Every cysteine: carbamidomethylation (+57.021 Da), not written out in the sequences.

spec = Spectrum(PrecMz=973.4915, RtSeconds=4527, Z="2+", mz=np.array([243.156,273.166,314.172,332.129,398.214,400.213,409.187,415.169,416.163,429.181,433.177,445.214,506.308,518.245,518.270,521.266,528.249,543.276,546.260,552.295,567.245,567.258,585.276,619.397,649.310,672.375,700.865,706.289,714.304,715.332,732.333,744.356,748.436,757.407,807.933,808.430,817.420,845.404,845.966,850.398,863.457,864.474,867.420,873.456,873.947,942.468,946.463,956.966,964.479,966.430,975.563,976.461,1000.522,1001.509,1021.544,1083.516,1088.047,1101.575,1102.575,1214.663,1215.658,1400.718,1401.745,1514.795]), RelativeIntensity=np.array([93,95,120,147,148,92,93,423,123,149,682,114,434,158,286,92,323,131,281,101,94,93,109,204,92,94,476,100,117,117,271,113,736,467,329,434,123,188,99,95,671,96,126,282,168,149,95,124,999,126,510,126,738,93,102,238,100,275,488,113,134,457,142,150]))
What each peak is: -
Assignment: no reliable match
Neutral mass: 1944.968 Da

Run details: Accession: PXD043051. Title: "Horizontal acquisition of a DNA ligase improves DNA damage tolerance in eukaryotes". Organism of origin: Adineta vaga. Conditions of this sample: material: whole animal soluble protein extract. Proteolysis was carried out with trypsin. Instrument = timsTOF Pro.